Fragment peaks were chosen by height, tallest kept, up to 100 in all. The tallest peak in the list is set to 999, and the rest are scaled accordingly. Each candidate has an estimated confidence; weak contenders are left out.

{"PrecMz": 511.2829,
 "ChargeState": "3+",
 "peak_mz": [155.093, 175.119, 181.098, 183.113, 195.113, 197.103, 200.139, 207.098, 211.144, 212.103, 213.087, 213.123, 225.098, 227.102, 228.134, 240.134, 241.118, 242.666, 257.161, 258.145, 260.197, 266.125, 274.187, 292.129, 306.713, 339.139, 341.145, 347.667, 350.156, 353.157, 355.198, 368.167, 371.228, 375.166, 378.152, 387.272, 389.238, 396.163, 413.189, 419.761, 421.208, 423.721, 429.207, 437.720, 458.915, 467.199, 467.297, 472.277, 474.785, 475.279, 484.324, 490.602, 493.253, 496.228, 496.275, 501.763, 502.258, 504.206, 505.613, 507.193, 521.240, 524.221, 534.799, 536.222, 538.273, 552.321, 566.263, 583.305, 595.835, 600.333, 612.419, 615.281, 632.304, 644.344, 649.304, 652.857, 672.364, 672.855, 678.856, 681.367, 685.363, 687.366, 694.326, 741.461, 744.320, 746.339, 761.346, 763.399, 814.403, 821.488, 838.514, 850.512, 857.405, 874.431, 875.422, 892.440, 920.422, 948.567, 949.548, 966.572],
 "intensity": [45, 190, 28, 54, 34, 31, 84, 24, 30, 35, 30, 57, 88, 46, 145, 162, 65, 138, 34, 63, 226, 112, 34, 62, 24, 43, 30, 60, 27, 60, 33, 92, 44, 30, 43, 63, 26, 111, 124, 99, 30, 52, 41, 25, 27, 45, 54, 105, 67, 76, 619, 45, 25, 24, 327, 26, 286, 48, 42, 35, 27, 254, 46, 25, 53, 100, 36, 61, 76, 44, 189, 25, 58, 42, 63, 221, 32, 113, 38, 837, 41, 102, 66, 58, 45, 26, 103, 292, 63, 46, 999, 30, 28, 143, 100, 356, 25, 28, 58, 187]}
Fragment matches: 175.12 = y1 +R, 274.19 = y2 +V, 387.27 = y3 +L, 484.32 = y4 +P, 242.67 = y4(2+), 612.42 = y5 +K, 306.71 = y5(2+), 741.46 = y6 +E, 838.51 = y7 +P, 419.76 = y7(2+), 966.57 = y8 +Q, 552.32 = y9(2+) +H, 595.84 = y10(2+) +S, 652.86 = y11(2+) +N, 681.37 = y12(2+) +G, 228.13 = b2 +[Carbamidomethyl]-LG, 429.21 = b4 +NS, 566.26 = b5 +H, 694.33 = b6 +Q, 347.67 = b6(2+), 920.42 = b8 +PE, 257.16 = y2-17, 467.30 = y4-17, 821.49 = y7-17, 948.57 = y8-18, 949.55 = y8-17, 474.79 = y8-18(2+), 475.28 = y8-17(2+), 644.34 = y11-17(2+), 672.36 = y12-18(2+), 672.86 = y12-17(2+), 200.14 = a2, 538.27 = a5, 197.10 = SH-28 internal, 211.14 = PL internal, 225.10 = SH internal, 227.10 = PE internal, 240.13 = EK-18 internal, 258.15 = EK internal, 266.13 = HQ internal, 339.14 = NSH internal, 353.16 = SHQ internal, 355.20 = PEK internal, 396.16 = GNSH internal, 467.20 = NSHQ internal
Rank 1: [Carbamidomethyl]-LGNSHQPEKPLVR (85%)
Mods: carbamidomethylation on the N-terminus
Intensity explained: 58%
Cleavages seen: 12 of 12
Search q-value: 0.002
Neutral mass: 1530.827 Da

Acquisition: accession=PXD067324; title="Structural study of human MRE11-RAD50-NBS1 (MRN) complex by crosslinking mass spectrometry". The sample was obtained from Homo sapiens. Crosslinking mass spectrometry of purified recombinant human MRE11-RAD50-NBS1 (MRN) complex bound to DNA in the presence of ATM, to support cryo-EM structural models of DNA end sensing. One crosslinked gel sample was injected twice with two stepped collision energy settings. Sample details: material: purified recombinant MRN complex with ATM and DNA; strain: Expi293F (expression host); treatment: BS3 crosslinking with 80 bp dsDNA, ATP and ATM; extract: in-gel trypsin digest. The digestion used trypsin. For these measurements the instrument was Orbitrap Exploris 480. These are deconvoluted peaks, so an ion of higher charge, the precursor included, can appear at its 1+ m/z.